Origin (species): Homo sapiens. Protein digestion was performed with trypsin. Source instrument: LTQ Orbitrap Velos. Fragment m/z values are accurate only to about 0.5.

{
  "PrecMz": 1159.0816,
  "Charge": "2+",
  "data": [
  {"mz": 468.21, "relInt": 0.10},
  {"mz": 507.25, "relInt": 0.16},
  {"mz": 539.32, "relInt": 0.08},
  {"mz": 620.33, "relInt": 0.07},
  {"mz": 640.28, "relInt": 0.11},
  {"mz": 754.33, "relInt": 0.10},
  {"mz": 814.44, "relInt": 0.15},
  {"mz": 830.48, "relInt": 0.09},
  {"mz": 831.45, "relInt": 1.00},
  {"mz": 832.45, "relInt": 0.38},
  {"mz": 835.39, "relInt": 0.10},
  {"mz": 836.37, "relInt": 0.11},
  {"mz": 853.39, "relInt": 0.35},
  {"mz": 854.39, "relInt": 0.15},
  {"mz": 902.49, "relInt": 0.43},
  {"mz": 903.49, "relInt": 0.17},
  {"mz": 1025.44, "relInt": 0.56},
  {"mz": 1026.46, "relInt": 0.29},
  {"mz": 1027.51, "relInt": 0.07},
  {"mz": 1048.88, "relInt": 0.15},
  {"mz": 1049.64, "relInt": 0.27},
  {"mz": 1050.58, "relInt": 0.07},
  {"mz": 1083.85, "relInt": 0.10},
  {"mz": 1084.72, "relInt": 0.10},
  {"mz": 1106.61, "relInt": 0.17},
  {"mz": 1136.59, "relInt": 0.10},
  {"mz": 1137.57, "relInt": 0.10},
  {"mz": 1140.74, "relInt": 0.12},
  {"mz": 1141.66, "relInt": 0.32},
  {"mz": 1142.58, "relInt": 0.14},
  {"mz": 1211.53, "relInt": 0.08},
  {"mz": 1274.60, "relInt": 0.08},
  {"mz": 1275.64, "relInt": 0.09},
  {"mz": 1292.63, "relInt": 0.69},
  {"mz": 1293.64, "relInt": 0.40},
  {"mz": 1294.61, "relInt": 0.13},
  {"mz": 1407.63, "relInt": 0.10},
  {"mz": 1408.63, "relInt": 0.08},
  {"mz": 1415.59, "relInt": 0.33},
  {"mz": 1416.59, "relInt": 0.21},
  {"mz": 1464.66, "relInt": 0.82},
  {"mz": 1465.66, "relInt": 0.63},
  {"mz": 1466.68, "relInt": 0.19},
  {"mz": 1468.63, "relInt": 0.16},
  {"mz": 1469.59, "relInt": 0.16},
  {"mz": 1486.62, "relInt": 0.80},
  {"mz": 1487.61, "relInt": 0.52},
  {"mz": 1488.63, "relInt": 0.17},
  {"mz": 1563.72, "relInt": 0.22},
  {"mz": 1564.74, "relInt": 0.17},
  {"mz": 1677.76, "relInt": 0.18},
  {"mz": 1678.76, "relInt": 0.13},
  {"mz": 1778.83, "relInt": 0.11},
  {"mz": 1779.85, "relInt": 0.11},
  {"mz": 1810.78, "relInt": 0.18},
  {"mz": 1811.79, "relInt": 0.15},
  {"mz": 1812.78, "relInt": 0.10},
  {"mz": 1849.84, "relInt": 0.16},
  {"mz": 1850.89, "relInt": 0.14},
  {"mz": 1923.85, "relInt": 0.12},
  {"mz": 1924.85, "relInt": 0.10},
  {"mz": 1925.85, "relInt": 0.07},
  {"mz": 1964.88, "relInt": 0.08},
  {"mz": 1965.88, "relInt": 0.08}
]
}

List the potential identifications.
YGK(+4.03)DATNVGDEGGFAPNILENK(+4.03)
Confidence: almost certain, 99%

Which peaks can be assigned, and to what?
468.21 [b4] | 507.25 [y4] | 539.32 [b5] | 620.33 [y5] | 640.28 [b6] | 754.33 [b7] | 814.44 [y7-17] | 830.48 [y16-18^2] | 831.45 [y7] | 832.45 [y7+i] | 835.39 [b8-18] | 836.37 [b8-17] | 853.39 [b8] | 854.39 [b8+i] | 902.49 [y8] | 903.49 [y8+i] | 1025.44 [b10] | 1026.46 [b10+i] | 1049.64 [y9] | 1050.58 [y9+i] | 1106.61 [y10] | 1211.53 [b12] | 1274.60 [y12-18] | 1275.64 [y12-17] | 1292.63 [y12] | 1293.64 [y12+i] | 1407.63 [y13] | 1408.63 [y13+i] | 1415.59 [b14] | 1416.59 [b14+i] | 1464.66 [y14] | 1465.66 [y14+i] | 1468.63 [b15-18] | 1486.62 [b15] | 1487.61 [b15+i] | 1563.72 [y15] | 1564.74 [y15+i] | 1677.76 [y16] | 1678.76 [y16+i] | 1778.83 [y17] | 1779.85 [y17+i] | 1810.78 [b18] | 1811.79 [b18+i] | 1849.84 [y18] | 1850.89 [y18+i] | 1923.85 [b19] | 1924.85 [b19+i] | 1964.88 [y19] | 1965.88 [y19+i]

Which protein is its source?
Alpha-enolase (ENO1, P06733), residues 200 to 221.

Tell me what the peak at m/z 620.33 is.
m/z 620.33 is y5: the last 5 residues (ILENK), charge 1+.